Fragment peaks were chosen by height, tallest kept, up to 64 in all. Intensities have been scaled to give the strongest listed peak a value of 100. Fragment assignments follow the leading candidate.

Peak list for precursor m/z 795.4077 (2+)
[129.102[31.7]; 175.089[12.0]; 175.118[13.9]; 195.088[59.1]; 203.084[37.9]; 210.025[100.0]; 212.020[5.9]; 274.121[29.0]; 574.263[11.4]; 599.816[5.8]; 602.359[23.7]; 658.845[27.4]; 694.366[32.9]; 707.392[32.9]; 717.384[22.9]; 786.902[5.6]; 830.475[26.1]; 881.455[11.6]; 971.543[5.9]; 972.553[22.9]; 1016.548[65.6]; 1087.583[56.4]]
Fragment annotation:
y5: 602.359
y6: 717.384
y7: 830.475
y8: 1016.548
y9: 1087.583
y11(2+): 658.845
y12(2+): 694.366
b2: 203.084
b3: 274.121
b6: 574.263
y1-H2O: 129.102
y10-NH3(2+): 599.816
a2: 175.089
Match: MAATQAWIDKQQAK (prob. 99%)
Modifications: none | Mass error: -1.5 ppm | Share of listed intensity explained: 60% | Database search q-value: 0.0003 | Species: Pseudomonas putida | Observed mass: 1588.801 Da | Residues the ladder does not order: M1-A2, T4-Q5, K10-K14

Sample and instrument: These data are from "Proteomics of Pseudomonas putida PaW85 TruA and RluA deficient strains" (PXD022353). Origin (species): Pseudomonas putida KT2440. Experimental condition: strain: PaW85 (KT2440 isogenic); material: whole cells; genotype: truA deletion; medium: M9 glucose + casamino acids; time: mid-log phase. Protein digestion was performed with trypsin. The instrument in this experiment was LTQ Orbitrap XL.